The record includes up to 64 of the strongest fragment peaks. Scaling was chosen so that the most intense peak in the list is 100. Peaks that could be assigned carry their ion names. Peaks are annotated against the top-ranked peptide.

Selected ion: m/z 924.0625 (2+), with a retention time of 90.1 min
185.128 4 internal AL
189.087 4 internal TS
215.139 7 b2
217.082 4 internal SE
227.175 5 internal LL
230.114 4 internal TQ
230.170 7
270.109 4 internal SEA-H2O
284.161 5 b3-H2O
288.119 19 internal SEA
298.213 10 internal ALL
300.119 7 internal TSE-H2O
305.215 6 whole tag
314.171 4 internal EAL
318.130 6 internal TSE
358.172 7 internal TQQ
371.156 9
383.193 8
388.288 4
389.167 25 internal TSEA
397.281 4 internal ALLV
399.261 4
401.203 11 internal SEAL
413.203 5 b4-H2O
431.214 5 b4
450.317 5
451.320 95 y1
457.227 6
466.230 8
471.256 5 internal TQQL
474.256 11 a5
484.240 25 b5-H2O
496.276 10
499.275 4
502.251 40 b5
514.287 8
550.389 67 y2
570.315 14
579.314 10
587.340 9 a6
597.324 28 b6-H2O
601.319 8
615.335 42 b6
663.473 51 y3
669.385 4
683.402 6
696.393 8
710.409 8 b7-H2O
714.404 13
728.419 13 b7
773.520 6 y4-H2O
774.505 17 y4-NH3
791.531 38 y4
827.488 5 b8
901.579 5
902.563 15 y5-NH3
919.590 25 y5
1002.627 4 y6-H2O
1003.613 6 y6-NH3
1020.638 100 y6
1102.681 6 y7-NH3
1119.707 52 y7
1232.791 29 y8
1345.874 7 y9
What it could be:
1. ITSEALLVTQQLVK[+304.2071] [almost certain]
Modifications: a TMTpro tag on K14 | Formula: C77[13C]7H148N18[15N]2O25 | Calculated monoisotopic mass: 1846.1100 Da | Error: +0.2 ppm | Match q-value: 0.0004 | From protein: Cullin-associated NEDD8-dissociated protein 1 (Cand1, P97536) | Stretches of unproven order: I1-T2, S3-E4

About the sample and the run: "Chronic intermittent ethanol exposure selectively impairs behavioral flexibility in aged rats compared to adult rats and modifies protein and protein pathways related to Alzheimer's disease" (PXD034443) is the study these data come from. Sample organism: Rattus norvegicus. Conditions of this sample: material: hippocampus; time: young adult (8 weeks old at start); tmt mix: ethanol gavage and water gavage rats; fraction: 6. Proteins were cut into peptides with trypsin. Recorded on Q Exactive HF.